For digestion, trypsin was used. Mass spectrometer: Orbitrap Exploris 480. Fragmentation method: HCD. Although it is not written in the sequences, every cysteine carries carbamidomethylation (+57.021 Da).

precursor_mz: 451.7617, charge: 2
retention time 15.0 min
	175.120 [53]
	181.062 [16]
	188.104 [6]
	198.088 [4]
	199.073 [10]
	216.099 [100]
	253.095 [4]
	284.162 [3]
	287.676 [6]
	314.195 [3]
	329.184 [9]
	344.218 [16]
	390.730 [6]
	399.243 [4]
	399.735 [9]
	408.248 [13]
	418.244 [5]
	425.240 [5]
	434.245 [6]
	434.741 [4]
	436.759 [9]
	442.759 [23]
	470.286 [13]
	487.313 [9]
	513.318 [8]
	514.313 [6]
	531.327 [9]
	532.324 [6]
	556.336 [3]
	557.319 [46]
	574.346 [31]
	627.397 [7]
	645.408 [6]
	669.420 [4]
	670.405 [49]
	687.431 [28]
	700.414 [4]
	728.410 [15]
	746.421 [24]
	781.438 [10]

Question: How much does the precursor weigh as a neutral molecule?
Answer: It comes to 901.509 Da, via (m/z − 1.00728) × 2.

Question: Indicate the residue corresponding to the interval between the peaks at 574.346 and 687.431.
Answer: The observed gap, 113.085, agrees with the residue mass of leucine or isoleucine (L/I), 113.084.

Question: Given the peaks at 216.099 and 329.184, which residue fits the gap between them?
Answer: Delta = 113.085; match: leucine or isoleucine (L/I) (residue mass 113.084).

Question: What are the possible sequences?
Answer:
- SQLSGVRR (prob. 99%)

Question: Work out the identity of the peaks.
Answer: 175.120 -> y1, 188.104 -> a2, 198.088 -> b2-H2O, 199.073 -> b2-NH3, 216.099 -> b2, 287.676 -> y5++, 314.195 -> y2-NH3, 329.184 -> b3, 344.218 -> y6++, 399.243 -> y7-H2O++, 399.735 -> y7-NH3++, 408.248 -> y7++, 442.759 -> parent-H2O++, 470.286 -> y4-NH3, 487.313 -> y4, 556.336 -> y5-H2O, 557.319 -> y5-NH3, 574.346 -> y5, 669.420 -> y6-H2O, 670.405 -> y6-NH3, 687.431 -> y6, 700.414 -> a7, 728.410 -> b7

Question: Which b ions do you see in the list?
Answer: b2, b3 and b7.

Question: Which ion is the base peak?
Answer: m/z 216.099 is b2: the first 2 residues (SQ), charge 1+.

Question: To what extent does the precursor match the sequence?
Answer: The expected m/z is 451.7620, making the error -0.6 ppm.

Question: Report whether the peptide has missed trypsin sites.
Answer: 1: after R7.